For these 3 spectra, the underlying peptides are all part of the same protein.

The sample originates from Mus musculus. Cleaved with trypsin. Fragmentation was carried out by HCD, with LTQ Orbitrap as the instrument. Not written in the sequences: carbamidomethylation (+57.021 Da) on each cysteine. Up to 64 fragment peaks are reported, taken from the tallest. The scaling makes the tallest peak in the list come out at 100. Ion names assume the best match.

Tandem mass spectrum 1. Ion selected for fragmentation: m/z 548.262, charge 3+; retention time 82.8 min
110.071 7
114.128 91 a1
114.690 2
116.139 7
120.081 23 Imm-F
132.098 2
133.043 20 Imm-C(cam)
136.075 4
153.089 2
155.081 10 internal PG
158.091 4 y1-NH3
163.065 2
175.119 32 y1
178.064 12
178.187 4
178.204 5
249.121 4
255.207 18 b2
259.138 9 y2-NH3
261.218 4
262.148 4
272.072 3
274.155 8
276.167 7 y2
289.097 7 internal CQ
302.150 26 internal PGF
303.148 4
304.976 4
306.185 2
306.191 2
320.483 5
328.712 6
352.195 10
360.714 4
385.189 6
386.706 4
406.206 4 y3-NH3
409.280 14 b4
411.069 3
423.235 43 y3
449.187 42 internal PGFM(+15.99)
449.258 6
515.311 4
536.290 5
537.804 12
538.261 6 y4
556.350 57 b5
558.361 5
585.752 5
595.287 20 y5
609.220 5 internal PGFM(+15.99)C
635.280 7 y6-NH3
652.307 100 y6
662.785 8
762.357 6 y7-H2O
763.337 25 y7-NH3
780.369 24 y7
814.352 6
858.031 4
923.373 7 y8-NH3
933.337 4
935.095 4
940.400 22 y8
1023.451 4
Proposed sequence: (+28.03)-IIPGFM(+15.99)CQGGDFTR
Confidence: good, 90%

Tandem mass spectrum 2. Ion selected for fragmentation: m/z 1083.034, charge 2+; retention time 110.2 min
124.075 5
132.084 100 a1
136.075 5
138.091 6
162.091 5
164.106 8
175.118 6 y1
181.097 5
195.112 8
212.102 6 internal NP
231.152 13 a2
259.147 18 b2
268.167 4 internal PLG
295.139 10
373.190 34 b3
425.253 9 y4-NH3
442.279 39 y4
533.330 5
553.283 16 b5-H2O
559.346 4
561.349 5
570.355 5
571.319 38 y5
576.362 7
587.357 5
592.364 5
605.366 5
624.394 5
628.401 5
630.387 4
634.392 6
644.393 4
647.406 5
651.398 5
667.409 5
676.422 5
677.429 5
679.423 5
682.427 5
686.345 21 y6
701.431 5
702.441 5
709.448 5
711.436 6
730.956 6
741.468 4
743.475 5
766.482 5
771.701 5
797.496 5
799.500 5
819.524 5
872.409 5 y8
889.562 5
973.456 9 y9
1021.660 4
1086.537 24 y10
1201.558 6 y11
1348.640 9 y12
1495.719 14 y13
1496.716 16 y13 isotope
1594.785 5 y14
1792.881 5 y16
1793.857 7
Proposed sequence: (+28.03)-MVNPTVFFDITADDEPLGR
Confidence: good, 90%

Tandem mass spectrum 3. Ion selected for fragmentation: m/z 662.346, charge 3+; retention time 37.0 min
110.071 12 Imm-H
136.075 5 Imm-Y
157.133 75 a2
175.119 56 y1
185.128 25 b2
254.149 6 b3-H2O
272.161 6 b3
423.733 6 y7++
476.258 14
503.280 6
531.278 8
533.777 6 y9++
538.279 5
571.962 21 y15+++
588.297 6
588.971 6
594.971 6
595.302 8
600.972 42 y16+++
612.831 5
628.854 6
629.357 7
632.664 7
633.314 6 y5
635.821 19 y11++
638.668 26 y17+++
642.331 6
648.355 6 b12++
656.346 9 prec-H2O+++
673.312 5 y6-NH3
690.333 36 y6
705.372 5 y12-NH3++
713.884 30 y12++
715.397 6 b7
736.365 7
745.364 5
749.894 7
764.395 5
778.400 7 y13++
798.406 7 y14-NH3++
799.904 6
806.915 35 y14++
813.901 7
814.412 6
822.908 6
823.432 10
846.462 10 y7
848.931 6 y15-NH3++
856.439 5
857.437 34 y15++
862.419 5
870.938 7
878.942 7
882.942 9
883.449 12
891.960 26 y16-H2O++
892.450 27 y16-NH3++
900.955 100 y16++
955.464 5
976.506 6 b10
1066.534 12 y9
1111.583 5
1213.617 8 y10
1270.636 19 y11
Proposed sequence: ALSTGEK(+28.03)GFGYK(+28.03)GSSFHR
Confidence: good, 90%

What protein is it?
Peptidyl-prolyl cis-trans isomerase A (Ppia, P17742).

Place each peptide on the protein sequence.
MVNPTVFFDITADDEPLGR (1-19), ALSTGEKGFGYKGSSFHR (38-55), IIPGFMCQGGDFTR (56-69).

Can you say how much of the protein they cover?
Residue count: 51 covered of 164 total (31%).